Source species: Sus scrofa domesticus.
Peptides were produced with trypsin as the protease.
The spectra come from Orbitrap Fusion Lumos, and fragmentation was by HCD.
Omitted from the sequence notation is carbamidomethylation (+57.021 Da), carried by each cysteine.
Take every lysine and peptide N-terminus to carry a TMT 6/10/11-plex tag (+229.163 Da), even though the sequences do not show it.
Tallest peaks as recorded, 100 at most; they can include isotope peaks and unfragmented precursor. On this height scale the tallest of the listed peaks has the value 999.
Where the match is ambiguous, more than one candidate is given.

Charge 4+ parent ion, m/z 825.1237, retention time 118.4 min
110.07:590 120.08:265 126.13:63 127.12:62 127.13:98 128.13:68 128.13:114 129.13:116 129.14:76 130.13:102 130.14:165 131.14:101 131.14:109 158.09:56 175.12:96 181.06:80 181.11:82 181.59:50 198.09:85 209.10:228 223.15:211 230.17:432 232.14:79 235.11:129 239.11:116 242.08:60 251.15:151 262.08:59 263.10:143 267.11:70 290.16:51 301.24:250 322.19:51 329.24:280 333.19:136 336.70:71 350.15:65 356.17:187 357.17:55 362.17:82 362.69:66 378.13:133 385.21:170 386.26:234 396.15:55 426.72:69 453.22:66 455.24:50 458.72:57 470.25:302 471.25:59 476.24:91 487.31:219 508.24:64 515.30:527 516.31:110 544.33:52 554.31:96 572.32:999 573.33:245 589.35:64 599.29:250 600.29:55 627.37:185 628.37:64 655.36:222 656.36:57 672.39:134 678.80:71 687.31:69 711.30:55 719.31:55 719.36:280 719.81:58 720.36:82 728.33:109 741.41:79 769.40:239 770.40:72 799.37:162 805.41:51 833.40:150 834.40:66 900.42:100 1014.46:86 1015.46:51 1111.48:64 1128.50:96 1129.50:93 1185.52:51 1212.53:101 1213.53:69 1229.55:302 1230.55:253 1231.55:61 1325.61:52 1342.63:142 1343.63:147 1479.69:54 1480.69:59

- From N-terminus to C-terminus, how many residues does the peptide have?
  28 residues in total.

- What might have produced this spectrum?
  {"VGEGM[Oxidation]NM[Oxidation]GSDFDVFAHITNNTAEEHTGR": "very high"}

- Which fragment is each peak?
  b4 = 572.32, immonium H = 110.07, b3 = 515.30, tag ion = 230.17, y11 = 1229.55, y4 = 470.25, b5 = 719.36, b1 = 329.24, immonium F = 120.08, y11 isotope = 1230.55, y5 = 599.29, a1 = 301.24, b4 isotope = 573.33, b6-CH4SO = 769.40, b2 = 386.26, AH internal = 209.10, b5-CH4SO = 655.36, a3 = 487.31, HI-CO internal = 223.15, FAH internal = 356.17, reporter = 130.14, y7 = 799.37, HI internal = 251.15, b6 = 833.40, y12 isotope = 1343.63, DF internal = 263.10, y12 = 1342.63, y3 = 333.19, DFD internal = 378.13, DF-CO internal = 235.11, HT internal = 239.11, reporter = 129.13, reporter = 128.13, b3 isotope = 516.31, y6 = 728.33, reporter = 131.14, reporter = 130.13, y11-NH3 = 1212.53, reporter = 131.14, y8 = 900.42, reporter = 127.13, y10 = 1128.50, b4-H2O = 554.31, y1 = 175.12, y10 isotope = 1129.50, y9 = 1014.46, AH-CO internal = 181.11, b5 isotope = 720.36, FDV internal = 362.17, y2 = 232.14, reporter = 129.14, b6-CH4SO isotope = 770.40, EH internal = 267.11, y11-NH3 isotope = 1213.53, reporter = 128.13, y4-NH3 = 453.22, b6 isotope = 834.40, y10-NH3 = 1111.48, reporter = 126.13, reporter = 127.12, y11 2nd isotope = 1231.55, y4 isotope = 471.25, y13 isotope = 1480.69, M[Oxidation]N internal = 262.08, b5-CH4SO isotope = 656.36, y1-NH3 = 158.09, y6-NH3 = 711.30, FAH internal isotope = 357.17, EEH internal = 396.15, y5 isotope = 600.29, y13 = 1479.69, a4 = 544.33, y12-NH3 = 1325.61, AHI internal = 322.19, a6 = 805.41, y9 isotope = 1015.46, VFAH internal = 455.24

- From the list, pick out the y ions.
  y1, y2, y3, y4, y5, y6, y7, y8, y9, y10, y11, y12 and y13.

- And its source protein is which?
  Protein-glutamine gamma-glutamyltransferase 2 (TGM2, A0A0B8RZZ6), residues 479 to 506.